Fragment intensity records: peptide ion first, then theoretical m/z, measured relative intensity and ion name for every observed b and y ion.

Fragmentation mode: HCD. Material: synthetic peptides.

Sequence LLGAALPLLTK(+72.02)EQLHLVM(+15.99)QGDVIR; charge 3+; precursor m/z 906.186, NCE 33
175.119 248 y1
227.175 239 b2
284.197 312 b3
288.203 48 y2
355.234 171 b4
387.271 251 y3
426.271 567 b5
502.298 35 y4
539.355 116 b6
559.320 106 y5
592.316 27 y10^2
687.378 76 y6
777.409 33 y13^2
834.414 138 y7
877.467 73 y14^2
927.991 170 y15^2
933.482 194 y8
984.533 177 y16^2
1041.075 28 y17^2
1046.566 232 y9
1089.601 999 y18^2
1146.143 159 y19^2
1181.662 122 y20^2
1183.625 293 y10
1245.691 268 y22^2
1296.709 104 y11
1424.768 99 y12
1553.810 123 y13
1753.927 40 y14
1854.974 58 y15

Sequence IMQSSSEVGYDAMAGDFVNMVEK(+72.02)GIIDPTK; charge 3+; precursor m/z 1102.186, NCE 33
147.113 307 y1
245.132 82 b2
248.160 150 y2
345.213 999 y3
373.190 113 b3
460.240 489 y4
472.277 58 y8^2
547.254 45 b5
573.324 272 y5
634.286 76 b6
686.408 133 y6
743.430 476 y7
763.329 106 b7
862.398 159 b8
919.419 114 b9
943.546 244 y8
1072.589 371 y9
1082.482 169 b10
1171.657 357 y10
1197.509 63 b11
1268.546 126 b12
1281.563 36 b23^2
1302.697 164 y11
1416.740 372 y12
1470.624 62 b14
1515.809 110 y13

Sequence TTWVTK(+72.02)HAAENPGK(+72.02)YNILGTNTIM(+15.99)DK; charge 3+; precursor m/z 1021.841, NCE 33
147.113 96 y1
262.140 101 y2
409.175 495 y3
522.259 109 y4
623.307 64 y5
656.320 83 b11^2
737.350 92 y6
833.415 94 b14^2
838.398 132 y7
876.945 88 y15^2
895.419 999 y8
926.473 257 b7
997.510 236 b8
998.488 166 y17^2
1008.503 750 y9
1028.510 65 b17^2
1068.547 207 b9
1121.587 156 y10
1197.590 334 b10
1235.630 163 y11
1311.633 899 b11
1398.693 169 y12
1465.707 199 b13

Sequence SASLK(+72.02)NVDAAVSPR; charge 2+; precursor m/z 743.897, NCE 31
159.076 744 b2
175.119 999 y1
246.108 286 b3
272.172 321 y2
359.204 528 y3
444.227 15 b8^2
529.309 178 y5
564.798 25 b11^2
564.804 25 y10^2
600.346 172 y6
656.841 102 b13^2
673.352 51 b6
700.381 694 y13^2
715.373 955 y7
814.442 301 y8
928.485 964 y9
1128.589 771 b11
1128.601 771 y10

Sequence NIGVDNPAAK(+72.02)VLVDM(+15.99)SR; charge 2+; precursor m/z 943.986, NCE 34
175.119 454 y1
228.134 999 b2
262.151 116 y2
285.156 596 b3
384.224 76 b4
409.186 325 y3
499.251 105 b5
524.213 410 y4
613.294 61 b6
623.282 315 y5
637.842 187 y11^2
736.366 619 y6
752.377 78 y13^2
835.434 430 y7
1035.550 385 y8
1106.587 496 y9
1177.625 156 y10
1264.690 88 b12
1274.677 837 y11
1388.720 266 y12
1503.747 298 y13
1659.837 150 y15

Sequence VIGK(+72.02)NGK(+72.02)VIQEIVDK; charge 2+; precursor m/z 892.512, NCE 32
147.113 999 y1
213.160 861 b2
262.140 985 y2
270.181 278 b3
361.208 783 y3
470.297 409 b4
470.777 8 b8^2
474.292 446 y4
527.319 7 b9^2
584.340 236 b5
600.845 26 y10^2
603.335 517 y5
641.362 182 b6
655.869 37 b11^2
731.393 709 y6
757.925 50 y12^2
786.436 75 y13^2
819.459 56 b14^2
841.478 256 b7
842.978 33 y14^2
844.477 819 y7
940.546 118 b8
943.546 798 y8
1053.630 128 b9
1143.662 251 y9
1181.689 52 b10
1200.683 685 y10
1310.731 106 b11
1314.726 881 y11
1423.816 6 b12
1514.842 21 y12
1522.884 15 b13
1571.864 317 y13

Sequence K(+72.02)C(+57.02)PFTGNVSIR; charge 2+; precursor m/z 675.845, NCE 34
175.119 50 y1
288.203 10 y2
361.154 6 b2
375.235 29 y3
447.246 3 y8^2
474.303 12 y4
495.772 50 y9^2
588.346 10 y5
645.368 75 y6
746.416 147 y7
893.484 80 y8
990.537 999 y9

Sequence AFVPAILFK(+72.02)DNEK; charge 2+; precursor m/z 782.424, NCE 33
147.113 157 y1
219.113 999 b2
318.181 93 b3
390.198 118 y3
486.271 79 b5
505.225 158 y4
623.838 73 y10^2
705.341 219 y5
852.410 392 y6
965.494 351 y7
1078.578 146 y8
1149.615 89 y9
1246.668 253 y10

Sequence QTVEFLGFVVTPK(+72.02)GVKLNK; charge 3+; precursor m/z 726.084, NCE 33
131.081 217 y2^2
147.113 999 y1
261.156 290 y2
329.182 131 b3
788.424 201 b14^2
1021.535 312 b9
1120.604 426 b10
1254.778 244 y11
1318.704 278 b12

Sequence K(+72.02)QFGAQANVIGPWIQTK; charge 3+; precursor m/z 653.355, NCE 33
147.113 78 y1
248.160 98 y2
302.658 35 b5^2
329.182 220 b2
366.687 223 b6^2
376.219 214 y3
386.721 241 y6^2
402.206 128 b7^2
415.232 55 y7^2
459.227 81 b8^2
476.250 123 b3
489.303 243 y4
508.762 204 b9^2
533.272 117 b4
604.309 392 b5
675.382 134 y5
732.367 360 b6
772.435 363 y6
803.405 244 b7
829.457 999 y7
917.448 337 b8
942.541 589 y8
1016.516 165 b9
1041.609 71 y9
1155.652 33 y10

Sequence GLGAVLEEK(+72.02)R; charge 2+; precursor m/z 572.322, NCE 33
171.113 72 b2
175.119 999 y1
228.134 118 b3
299.171 64 b4
458.759 35 y7^2
504.278 314 y3
543.811 154 y9^2
633.320 566 y4
746.404 977 y5
845.473 39 y6
969.525 50 b9
1086.615 53 y9

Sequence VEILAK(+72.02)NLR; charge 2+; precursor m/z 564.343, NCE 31
175.119 142 y1
229.118 999 b2
288.203 37 y2
301.685 1 y4^2
337.203 49 y5^2
342.202 235 b3
393.745 73 y6^2
402.246 156 y3
450.287 26 y7^2
455.286 25 b4
526.324 2 b5
602.362 200 y4
673.399 744 y5
786.483 704 y6
840.483 5 b7
899.567 519 y7
953.567 1 b8
1028.610 130 y8

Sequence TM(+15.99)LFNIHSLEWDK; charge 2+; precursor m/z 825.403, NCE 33
147.113 383 y1
249.090 999 b2
262.140 376 y2
362.174 445 b3
448.219 308 y3
509.243 49 b4
571.285 36 y9^2
577.262 207 y4
623.286 48 b5
644.820 144 y10^2
690.346 156 y5
701.362 146 y11^2
736.370 79 b6
774.879 47 y12^2
777.378 567 y6
873.429 94 b7
914.437 677 y7
960.461 51 b8
1027.521 292 y8
1141.564 453 y9
1202.587 92 b10
1288.632 501 y10
1401.716 326 y11

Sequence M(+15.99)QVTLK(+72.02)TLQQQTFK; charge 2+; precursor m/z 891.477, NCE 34
147.113 636 y1
276.101 999 b2
294.181 165 y2
375.170 772 b3
395.229 200 y3
1193.652 322 y9